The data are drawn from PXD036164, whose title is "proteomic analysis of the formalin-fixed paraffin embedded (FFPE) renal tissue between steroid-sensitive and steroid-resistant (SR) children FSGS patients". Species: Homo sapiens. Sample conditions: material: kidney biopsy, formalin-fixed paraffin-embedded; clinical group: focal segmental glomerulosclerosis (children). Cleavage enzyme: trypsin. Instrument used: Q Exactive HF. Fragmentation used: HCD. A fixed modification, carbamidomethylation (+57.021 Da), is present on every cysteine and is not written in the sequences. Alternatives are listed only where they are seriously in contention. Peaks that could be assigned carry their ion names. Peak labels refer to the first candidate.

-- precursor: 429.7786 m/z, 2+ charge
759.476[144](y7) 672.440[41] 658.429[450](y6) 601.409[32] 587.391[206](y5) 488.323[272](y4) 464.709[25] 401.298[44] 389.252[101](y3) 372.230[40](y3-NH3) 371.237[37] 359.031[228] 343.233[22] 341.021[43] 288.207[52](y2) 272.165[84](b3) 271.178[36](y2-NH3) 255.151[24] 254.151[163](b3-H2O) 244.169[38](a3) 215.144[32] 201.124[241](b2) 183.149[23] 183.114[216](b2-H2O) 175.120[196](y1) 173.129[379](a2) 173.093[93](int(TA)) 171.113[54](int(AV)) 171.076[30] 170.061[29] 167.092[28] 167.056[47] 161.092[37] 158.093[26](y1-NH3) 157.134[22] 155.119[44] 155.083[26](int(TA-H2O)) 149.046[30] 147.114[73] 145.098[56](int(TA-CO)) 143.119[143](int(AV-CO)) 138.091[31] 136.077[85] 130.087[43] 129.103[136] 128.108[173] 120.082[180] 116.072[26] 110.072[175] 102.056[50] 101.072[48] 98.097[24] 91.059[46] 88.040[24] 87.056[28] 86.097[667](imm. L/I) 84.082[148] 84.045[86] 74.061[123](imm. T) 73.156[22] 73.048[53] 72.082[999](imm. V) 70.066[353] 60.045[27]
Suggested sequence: VTAVVTLR
How sure: very strong
Modified residues: none; Monoisotopic mass: 857.5335 Da; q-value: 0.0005; Source protein: Malonate--CoA ligase ACSF3, mitochondrial (ACSF3, Q4G176); Location: 516-523; Precursor neutral mass: 857.543 Da; Order taken from the database: none